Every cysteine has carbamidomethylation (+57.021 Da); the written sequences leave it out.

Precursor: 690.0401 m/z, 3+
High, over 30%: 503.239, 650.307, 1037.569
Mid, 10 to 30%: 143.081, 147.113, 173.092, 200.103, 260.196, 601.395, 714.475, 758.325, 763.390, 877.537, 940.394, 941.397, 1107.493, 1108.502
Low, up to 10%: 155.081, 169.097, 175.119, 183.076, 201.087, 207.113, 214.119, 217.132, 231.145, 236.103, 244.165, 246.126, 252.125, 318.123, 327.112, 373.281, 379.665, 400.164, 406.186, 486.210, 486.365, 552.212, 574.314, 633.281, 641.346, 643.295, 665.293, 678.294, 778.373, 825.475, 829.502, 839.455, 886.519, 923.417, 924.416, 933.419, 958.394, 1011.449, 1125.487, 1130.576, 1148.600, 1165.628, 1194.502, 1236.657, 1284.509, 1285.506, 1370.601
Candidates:
- LVHQYIALGSFSEYTVLK (90%)
Modified residues: none; Formula: C98H150N22O27; Monoisotopic mass: 2067.1041 Da; Precursor error: -2.7 ppm; Intensity explained: 7%; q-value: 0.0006; Protein match: Alcohol dehydrogenase 6 (Adh6, Q5XI95); Protein positions: 137-154; Organism: Rattus norvegicus
Peak identities: y1+ = 147.113, y2+ = 260.196, b5+ = 641.346, b7+ = 825.475, y7+ = 839.455, y10+ = 1130.576
Probably co-isolated: EAPFNHFDPSCLFPACR (3+), giving y1+ = 175.119, b2+ = 201.087, y3+ = 406.186, y4+ = 503.239, y5+ = 650.307, y6+ = 763.390

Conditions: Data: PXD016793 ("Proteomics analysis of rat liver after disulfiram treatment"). In terms of species, the sample is from Rattus norvegicus. Recorded for this sample: strain: Sprague-Dawley; material: liver; treatment: none (standard diet alone); dose: 0 mg/kg body weight; medium: standard diet; time: 12 weeks. Digestion enzyme: trypsin. The instrument in this experiment was Q Exactive; ions were fragmented by HCD.